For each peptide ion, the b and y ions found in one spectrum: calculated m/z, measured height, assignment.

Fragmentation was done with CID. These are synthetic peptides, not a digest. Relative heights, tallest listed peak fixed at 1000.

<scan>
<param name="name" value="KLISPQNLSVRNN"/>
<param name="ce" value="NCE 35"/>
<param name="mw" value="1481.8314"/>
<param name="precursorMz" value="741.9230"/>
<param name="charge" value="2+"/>
<productMz>1041.544 1128.576 675.896 1241.660 589.305 677.875 442.302 521.275 667.414 702.389 618.875 403.205 894.541 355.270 564.791 816.432 621.333 1080.641 1354.744 502.273 944.491 981.573 781.457 242.186 472.749 539.355 540.824 1236.742 391.232 408.720 247.104 351.698 447.774 491.290 334.211</productMz>
<h>1000 810 690 420 370 300 290 270 210 200 180 170 170 160 140 130 120 120 110 100 80 80 60 50 40 40 40 40 30 30 20 20 20 20 10</h>
<annotation>"y9" "y10" "b12++" "y11" "y5" "y12++" "b4" "y9++" "b6" "y6" "b11++" "y3" "b8" "b3" "y10++" "y7" "y11++" "b10" "y12" "y4" "y8" "b9" "b7" "b2" "y8++" "b5" "b10++" "b11" "b7++" "y7++" "y2" "y6++" "b8++" "b9++" "b6++"</annotation>
</scan>

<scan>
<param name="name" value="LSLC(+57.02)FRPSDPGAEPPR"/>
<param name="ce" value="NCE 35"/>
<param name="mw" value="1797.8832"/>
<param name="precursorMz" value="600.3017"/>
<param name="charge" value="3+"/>
<productMz>743.349 799.891 663.333 362.193 843.407 723.378 538.763 369.224 715.840 1076.519 589.799 651.319 511.749 498.267 626.326 777.408 569.304 587.290 615.800 474.238 201.123 389.207 764.367 1022.490 314.207 419.706 481.250 621.307 175.119 838.405 961.492 1230.594</productMz>
<h>1000 990 740 600 510 440 380 310 230 220 160 160 150 140 130 130 100 80 80 60 50 40 30 30 20 20 20 20 10 10 10 10</h>
<annotation>"y13++" "y14++" "y12++" "y7++" "y15++" "y7" "b9++" "y3" "b13++" "b9" "y11++" "b12++" "y10++" "y4" "y6" "b6" "y5" "b10++" "b11++" "b4" "b2" "b6++" "b14++" "y10" "b3" "y8++" "b8++" "b5" "y1" "y8" "b8" "b11"</annotation>
</scan>

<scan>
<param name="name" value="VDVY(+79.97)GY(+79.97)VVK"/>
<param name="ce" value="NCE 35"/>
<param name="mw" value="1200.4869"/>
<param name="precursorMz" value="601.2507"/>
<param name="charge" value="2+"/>
<productMz>494.203 557.201 888.330 551.717 645.301 987.399 1055.389 314.171 345.250 956.320 1102.426 588.279 215.103 444.669 246.181 614.222 857.252</productMz>
<h>1000 580 500 350 330 240 140 100 80 80 70 60 50 50 30 20 20</h>
<annotation>"y7++" "b4" "y6" "y8++" "y5" "y7" "b8" "b3" "y3" "b7" "y8" "y4" "b2" "y6++" "y2" "b5" "b6"</annotation>
</scan>

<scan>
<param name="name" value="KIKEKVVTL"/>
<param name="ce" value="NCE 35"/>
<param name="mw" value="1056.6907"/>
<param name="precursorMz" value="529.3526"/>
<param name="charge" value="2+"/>
<productMz>463.805 825.556 816.519 233.150 929.603 413.281 465.305 499.324 688.424 726.487 242.186 370.281 627.419 559.381 332.218 926.603 314.213 431.286 408.763 344.716</productMz>
<h>1000 550 530 340 270 250 200 190 180 180 110 80 80 60 50 50 40 40 30 20</h>
<annotation>"b8++" "b7" "y7" "y2" "y8" "b7++" "y8++" "b4" "y6" "b6" "b2" "b3" "b5" "y5" "y3" "b8" "b5++" "y4" "y7++" "y6++"</annotation>
</scan>

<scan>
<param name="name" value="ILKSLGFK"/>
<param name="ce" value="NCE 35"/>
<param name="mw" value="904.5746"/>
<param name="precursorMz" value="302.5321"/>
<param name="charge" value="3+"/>
<productMz>396.753 340.211 351.203 227.175 551.319 278.197 147.113 294.181</productMz>
<h>1000 290 110 70 40 20 10 10</h>
<annotation>"y7++" "y6++" "y3" "b2" "y5" "b5++" "y1" "y2"</annotation>
</scan>

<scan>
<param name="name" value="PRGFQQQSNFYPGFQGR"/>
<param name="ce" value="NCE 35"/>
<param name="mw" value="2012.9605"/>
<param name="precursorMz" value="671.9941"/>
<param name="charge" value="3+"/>
<productMz>661.342 595.789 331.174 824.405 522.255 564.289 586.310 412.706 842.427 971.473 714.368 650.807 1085.516 1190.570 1353.633 458.251 507.267 725.847 827.892 1172.548 254.161 360.199 421.717 465.233 543.262 852.400 891.921 920.432 929.459 1043.502 754.357 958.961</productMz>
<h>1000 240 220 210 120 120 120 90 80 80 60 40 40 40 40 30 30 30 30 30 20 20 20 20 20 20 20 20 20 20 10 10</h>
<annotation>"y6" "b10++" "y6++" "y7" "b9++" "y5" "b5" "y7++" "b7" "y8" "b6" "y11++" "y9" "b10" "b11" "b4" "y4" "b12++" "b14++" "y10" "b2" "y3" "b7++" "b8++" "y9++" "y14++" "b15++" "b16++" "b8" "b9" "b13++" "y16++"</annotation>
</scan>

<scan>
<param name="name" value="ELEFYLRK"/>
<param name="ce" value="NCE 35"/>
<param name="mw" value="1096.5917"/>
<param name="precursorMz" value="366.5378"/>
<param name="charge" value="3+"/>
<productMz>303.214 372.177 416.298 484.782 208.653 147.113 682.308 428.240 476.250 243.134 290.184 519.245 152.111 726.430 795.392 363.719</productMz>
<h>1000 609 494 414 253 172 161 149 126 80 80 57 23 23 23 11</h>
<annotation>"y2" "b3" "y3" "y7++" "y3++" "y1" "b5" "y6++" "b7++" "b2" "y4++" "b4" "y2++" "y5" "b6" "y5++"</annotation>
</scan>